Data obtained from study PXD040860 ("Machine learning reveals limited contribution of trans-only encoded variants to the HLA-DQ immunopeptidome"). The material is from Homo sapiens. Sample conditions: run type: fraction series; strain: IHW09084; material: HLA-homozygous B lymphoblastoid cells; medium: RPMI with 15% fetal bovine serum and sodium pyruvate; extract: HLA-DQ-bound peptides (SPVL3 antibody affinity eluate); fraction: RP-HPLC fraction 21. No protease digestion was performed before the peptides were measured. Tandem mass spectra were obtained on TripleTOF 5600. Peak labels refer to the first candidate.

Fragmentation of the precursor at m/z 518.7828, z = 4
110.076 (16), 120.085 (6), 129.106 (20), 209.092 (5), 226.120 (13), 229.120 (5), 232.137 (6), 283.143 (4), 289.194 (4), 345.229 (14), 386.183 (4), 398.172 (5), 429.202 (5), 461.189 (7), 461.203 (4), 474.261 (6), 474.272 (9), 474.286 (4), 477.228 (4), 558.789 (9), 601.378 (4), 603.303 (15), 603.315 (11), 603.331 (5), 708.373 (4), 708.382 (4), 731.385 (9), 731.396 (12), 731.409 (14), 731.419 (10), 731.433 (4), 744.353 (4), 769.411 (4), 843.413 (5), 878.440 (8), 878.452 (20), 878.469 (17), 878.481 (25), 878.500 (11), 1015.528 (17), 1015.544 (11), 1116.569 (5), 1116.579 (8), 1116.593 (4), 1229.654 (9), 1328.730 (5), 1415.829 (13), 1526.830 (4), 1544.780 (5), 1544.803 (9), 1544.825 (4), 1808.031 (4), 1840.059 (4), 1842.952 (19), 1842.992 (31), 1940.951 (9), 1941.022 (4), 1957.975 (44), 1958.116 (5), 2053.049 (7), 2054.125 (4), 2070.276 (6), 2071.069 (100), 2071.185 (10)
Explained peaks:
- y2 +GR, 232.137
- y3 +I, 345.229
- y4 +E, 474.272
- y5 +E, 603.315
- y6 +K, 731.409
- y7 +F, 878.469
- y8 +H, 1015.528
- y9 +T, 1116.579
- y9 2+, 558.789
- y10 +I, 1229.654
- y11 +V, 1328.730
- y12 2+ +S, 708.382
- y13 +E, 1544.803
- b2 +LD, 229.120
- b7, 744.353
- b8 +V, 843.413
- y17-H2O, 1940.951
- int. THF, 386.183
Possible identities:
  LDGNKESVITHFKEEIGR	probable
Calculated monoisotopic mass: 2071.0698 Da
Precursor error: +15.6 ppm
Intensity explained: 23%
Bond coverage: 13 of 17
From protein: Tax1-binding protein 1 (TAX1BP1, Q86VP1)
Location: 307-324
Species: Homo sapiens
Measured neutral mass: 2071.102 Da
Residues whose order the peaks leave open: L1-D2, G3-K5, G17-R18